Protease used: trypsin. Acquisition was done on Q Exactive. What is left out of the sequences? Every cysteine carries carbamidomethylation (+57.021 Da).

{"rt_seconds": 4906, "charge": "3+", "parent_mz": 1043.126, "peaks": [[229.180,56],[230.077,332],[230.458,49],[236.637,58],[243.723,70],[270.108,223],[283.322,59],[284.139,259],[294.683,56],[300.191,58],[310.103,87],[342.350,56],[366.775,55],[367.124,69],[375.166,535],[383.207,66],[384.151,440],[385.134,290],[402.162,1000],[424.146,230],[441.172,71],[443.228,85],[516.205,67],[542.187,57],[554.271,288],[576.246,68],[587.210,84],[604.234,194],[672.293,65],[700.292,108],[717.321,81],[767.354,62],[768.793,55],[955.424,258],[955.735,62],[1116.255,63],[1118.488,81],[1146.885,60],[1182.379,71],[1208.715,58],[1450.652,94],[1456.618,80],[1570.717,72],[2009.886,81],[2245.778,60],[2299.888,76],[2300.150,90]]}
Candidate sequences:
- DNPNYLWTCTRPCPPHYPWVGNPDGN 90%
PTMs: only the fixed ones | Elemental formula: C139H191N39O41S2 | Theoretical neutral mass: 3126.3501 Da | Neutral mass: 3126.356 Da
Peak annotations:
230.077,b2
270.108,internal PDG
284.139,internal PW
310.103,b3-17
375.166,internal PNY
383.207,internal PWV
384.151,y4-18
385.134,y4-17
402.162,y4
424.146,b4-17
441.172,b4
516.205,y5
554.271,internal PWVGN
587.210,b5-17
604.234,b5
672.293,y7
700.292,b6-17
717.321,b6
955.424,y9
1118.488,y10
2009.886,b16